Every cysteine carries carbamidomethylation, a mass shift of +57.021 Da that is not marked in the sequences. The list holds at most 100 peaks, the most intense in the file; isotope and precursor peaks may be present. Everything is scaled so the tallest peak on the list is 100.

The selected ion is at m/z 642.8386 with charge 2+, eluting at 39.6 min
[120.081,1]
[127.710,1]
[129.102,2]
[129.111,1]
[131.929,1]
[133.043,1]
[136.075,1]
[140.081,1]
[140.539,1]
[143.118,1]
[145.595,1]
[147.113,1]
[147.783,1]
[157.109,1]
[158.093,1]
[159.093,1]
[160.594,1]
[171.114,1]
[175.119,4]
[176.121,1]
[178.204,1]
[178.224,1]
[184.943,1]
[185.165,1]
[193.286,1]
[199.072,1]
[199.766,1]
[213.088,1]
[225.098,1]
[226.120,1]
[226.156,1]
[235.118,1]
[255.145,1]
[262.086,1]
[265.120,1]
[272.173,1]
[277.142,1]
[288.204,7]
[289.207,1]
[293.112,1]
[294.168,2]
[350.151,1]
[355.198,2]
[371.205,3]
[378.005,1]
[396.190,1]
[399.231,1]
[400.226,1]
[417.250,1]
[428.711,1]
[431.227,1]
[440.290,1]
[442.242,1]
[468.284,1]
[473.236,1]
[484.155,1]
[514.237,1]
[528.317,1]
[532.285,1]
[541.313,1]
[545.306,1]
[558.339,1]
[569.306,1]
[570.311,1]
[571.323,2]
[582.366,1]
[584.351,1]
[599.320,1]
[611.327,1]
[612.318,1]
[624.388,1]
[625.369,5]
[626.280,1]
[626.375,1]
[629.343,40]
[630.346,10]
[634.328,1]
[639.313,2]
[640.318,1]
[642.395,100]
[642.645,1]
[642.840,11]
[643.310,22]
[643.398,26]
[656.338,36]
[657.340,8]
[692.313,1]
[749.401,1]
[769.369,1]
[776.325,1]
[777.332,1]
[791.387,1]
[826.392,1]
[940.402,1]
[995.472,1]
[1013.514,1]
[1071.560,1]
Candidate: RVDAVDPPYPR, very high, 99%
Elemental formula: C57H89N17O17
Calculated mass: 1283.6622 Da
Bond coverage: 7 of 10
Precursor neutral mass: 1283.663 Da
Marked peaks:
- 136.075: Y immonium
- 143.118: int AV-CO
- 157.109: y1-H2O
- 158.093: y1-NH3
- 171.114: int AV
- 175.119: y1
- 176.121: y1 isotope
- 213.088: int DP
- 255.145: y2-NH3
- 272.173: y2
- 371.205: b3
- 442.242: b4
- 532.285: y4
- 541.313: b5
- 612.318: y5-NH3
- 629.343: y5
- 630.346: y5 isotope
- 634.328: p-NH3++
- 639.313: b6-NH3
- 640.318: b6-NH3 isotope
- 642.840: p++
- 656.338: b6
- 657.340: b6 isotope
- 1013.514: b9

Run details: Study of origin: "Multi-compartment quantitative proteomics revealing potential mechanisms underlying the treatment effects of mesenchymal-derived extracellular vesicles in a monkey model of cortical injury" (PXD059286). The origin of the sample is Macaca mulatta. Recorded for this sample: material: depleted plasma; health: cortical injury of primary motor cortex; time: 14 days after injury (before second infusion). Enzymatic digestion was performed using trypsin. The instrument was Orbitrap Fusion Lumos, and the fragmentation method was HCD.